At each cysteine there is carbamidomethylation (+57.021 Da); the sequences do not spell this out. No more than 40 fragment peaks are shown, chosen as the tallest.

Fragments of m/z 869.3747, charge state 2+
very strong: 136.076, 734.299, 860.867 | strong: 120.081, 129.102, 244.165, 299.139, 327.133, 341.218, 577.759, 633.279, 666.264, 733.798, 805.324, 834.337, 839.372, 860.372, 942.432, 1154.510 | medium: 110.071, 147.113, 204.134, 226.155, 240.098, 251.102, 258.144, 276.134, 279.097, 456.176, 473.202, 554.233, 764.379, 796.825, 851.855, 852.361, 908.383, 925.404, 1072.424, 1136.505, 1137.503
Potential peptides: {"YYEQPDNGVLNYPK with a calcium ion in place of two protons (+37.947 Da) (unlocalised)": "tentative, 40%", "another sequence or form": "tentative, 60%"}
Fragment annotation:
  129.102 y1-H2O
  136.076 Y immonium
  147.113 y1
  226.155 y2-H2O
  244.165 y2
  299.139 a2
  327.133 b2
  456.176 b3
  577.759 y10(2+)
  633.279 y11-NH3(2+)
  860.372 parent-H2O(2+)
  860.867 parent-NH3(2+)
  1136.505 y10-H2O
  1137.503 y10-H2O+i
  1154.510 y10

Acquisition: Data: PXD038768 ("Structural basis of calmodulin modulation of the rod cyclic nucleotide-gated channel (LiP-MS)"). The sample was taken from Bos taurus. Sample conditions: material: rod outer segment membranes. The digesting enzyme was trypsin. The instrument in this experiment was Orbitrap Exploris 480; ions were fragmented by HCD.